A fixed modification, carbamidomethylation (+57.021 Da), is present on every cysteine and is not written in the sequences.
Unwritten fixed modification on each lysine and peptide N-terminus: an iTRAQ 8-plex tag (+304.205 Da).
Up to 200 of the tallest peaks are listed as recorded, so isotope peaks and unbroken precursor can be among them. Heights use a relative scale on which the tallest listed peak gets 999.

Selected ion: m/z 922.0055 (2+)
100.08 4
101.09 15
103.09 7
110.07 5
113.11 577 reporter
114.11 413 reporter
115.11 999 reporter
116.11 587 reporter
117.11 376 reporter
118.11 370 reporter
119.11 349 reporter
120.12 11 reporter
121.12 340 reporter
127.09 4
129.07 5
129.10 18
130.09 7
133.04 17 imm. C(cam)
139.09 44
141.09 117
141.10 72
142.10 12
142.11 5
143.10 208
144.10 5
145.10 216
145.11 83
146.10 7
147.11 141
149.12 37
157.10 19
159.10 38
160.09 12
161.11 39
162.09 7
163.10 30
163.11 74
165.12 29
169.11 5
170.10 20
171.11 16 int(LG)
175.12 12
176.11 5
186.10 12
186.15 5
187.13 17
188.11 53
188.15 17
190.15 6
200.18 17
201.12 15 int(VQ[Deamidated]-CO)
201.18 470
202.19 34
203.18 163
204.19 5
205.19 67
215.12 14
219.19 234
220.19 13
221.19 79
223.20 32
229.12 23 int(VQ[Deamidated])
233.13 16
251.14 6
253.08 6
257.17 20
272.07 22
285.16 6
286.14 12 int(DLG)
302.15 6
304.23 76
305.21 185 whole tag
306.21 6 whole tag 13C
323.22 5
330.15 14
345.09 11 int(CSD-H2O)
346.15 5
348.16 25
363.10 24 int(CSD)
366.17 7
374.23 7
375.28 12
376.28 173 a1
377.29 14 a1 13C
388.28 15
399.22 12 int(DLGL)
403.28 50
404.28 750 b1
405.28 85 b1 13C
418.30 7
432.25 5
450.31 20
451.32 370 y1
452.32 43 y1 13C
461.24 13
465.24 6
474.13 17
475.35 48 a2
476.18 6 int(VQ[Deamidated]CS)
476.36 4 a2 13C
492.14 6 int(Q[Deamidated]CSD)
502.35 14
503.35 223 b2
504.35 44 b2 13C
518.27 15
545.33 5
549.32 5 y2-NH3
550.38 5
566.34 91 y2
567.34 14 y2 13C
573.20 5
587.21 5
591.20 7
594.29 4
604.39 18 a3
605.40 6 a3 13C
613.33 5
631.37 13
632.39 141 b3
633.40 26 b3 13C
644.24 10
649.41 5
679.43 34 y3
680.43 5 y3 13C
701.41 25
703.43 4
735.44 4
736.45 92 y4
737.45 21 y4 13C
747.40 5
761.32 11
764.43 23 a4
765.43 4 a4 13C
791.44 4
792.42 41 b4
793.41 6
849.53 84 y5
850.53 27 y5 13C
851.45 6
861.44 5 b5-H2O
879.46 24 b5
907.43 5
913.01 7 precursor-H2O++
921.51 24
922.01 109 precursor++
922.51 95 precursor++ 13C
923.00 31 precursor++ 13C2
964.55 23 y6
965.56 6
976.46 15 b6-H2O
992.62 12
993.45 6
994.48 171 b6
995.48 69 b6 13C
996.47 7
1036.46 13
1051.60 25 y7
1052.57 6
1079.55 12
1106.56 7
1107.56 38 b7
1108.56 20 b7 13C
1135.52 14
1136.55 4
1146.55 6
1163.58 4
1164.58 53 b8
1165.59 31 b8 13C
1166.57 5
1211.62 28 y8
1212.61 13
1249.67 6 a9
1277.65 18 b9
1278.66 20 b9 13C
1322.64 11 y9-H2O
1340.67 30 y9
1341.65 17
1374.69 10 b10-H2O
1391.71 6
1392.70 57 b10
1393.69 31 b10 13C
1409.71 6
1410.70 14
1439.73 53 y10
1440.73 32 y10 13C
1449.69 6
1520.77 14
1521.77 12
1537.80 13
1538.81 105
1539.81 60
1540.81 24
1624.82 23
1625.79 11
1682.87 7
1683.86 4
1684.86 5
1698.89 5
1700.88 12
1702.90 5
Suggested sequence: VVQ[Deamidated]CSDLGLDK
Estimated confidence: confident
Chemical formula: C65[13C]14H135N19[15N]2O26S; Calculated mass: 1842.0018 Da; Cleavages seen: 10 of 10; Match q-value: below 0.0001; Protein's organism: Homo sapiens; Residues the ladder does not order: none

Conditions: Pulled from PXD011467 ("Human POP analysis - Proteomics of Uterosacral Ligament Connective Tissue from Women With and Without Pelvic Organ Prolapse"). Species of origin: Homo sapiens. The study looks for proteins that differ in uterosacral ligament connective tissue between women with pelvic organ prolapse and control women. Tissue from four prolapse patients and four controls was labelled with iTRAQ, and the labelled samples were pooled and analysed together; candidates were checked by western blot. Conditions of this sample: material: uterosacral ligament connective tissue. Proteins were proteolysed with trypsin. Instrument: Q Exactive.